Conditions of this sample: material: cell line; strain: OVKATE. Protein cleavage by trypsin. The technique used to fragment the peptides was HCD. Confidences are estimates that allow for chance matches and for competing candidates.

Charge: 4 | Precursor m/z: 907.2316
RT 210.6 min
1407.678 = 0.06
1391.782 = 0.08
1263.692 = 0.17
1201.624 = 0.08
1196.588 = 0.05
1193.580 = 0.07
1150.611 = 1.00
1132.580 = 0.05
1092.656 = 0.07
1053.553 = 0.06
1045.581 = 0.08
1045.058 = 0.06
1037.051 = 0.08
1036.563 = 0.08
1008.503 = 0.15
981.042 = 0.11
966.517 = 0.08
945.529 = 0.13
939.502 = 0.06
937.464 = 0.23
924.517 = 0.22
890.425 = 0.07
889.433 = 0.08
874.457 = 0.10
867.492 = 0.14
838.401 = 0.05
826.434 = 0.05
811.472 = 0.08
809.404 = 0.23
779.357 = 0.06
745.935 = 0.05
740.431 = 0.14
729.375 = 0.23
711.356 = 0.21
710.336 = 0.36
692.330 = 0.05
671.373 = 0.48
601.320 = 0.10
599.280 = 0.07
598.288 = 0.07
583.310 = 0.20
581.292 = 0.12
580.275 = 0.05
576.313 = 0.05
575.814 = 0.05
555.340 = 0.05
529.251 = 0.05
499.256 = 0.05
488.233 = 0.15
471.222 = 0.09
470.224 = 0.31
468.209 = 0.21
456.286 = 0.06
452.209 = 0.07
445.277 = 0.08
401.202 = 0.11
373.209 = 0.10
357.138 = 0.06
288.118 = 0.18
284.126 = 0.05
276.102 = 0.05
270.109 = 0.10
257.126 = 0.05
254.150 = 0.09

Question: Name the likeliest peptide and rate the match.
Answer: ATDLSIQPPSADLEVQAGQVDVKLPEGPVPEGAGLK
Confidence: 99%

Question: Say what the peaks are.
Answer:
254.15: internal GPV
257.13: internal QAG
270.11: b3-H2O
284.13: internal PEG
288.12: b3
373.21: a4
401.20: b4
445.28: y5
468.21: internal PPSAD
470.22: b5-H2O
488.23: b5
575.81: y12²⁺
576.31: y12²⁺ M+1
581.29: internal PPSADL
583.31: b6-H2O
601.32: b6
671.37: y7
711.36: b7-H2O
729.38: b7
745.94: y15²⁺
809.40: b8-NH3
826.43: b8
867.49: y9
924.52: y10
945.53: y19²⁺
966.52: y29³⁺
981.04: y20²⁺
1036.56: y21-NH3²⁺
1045.06: y21²⁺
1053.55: y11
1132.58: y12-H2O
1150.61: y12
1196.59: b12
1263.69: y13
1391.78: y14

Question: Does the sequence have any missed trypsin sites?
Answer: n = 1; after K23.